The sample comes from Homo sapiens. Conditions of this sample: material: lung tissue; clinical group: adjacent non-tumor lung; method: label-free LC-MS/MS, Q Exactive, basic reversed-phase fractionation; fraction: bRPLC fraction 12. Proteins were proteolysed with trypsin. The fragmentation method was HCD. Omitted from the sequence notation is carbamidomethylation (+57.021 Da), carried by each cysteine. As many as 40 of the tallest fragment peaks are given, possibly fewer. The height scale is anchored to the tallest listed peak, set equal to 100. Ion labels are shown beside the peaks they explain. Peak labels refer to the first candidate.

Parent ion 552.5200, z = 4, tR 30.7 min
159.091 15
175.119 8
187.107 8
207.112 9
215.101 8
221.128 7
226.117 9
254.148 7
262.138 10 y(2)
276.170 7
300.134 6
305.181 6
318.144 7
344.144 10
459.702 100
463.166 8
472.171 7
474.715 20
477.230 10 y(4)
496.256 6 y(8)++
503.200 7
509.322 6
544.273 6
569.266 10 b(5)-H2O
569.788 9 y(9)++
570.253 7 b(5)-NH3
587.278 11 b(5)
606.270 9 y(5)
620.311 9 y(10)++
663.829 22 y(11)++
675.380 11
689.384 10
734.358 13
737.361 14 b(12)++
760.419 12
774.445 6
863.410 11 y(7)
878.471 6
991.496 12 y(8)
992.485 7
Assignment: [+43.0058]-DKVNSFFSTFKEKESQDK
Posterior probability: 0.99
Elemental formula: C97H147N25O34
Calculated mass: 2206.0542 Da
Error: -1.5 ppm
Intensity explained: 30%
Precursor neutral mass: 2206.051 Da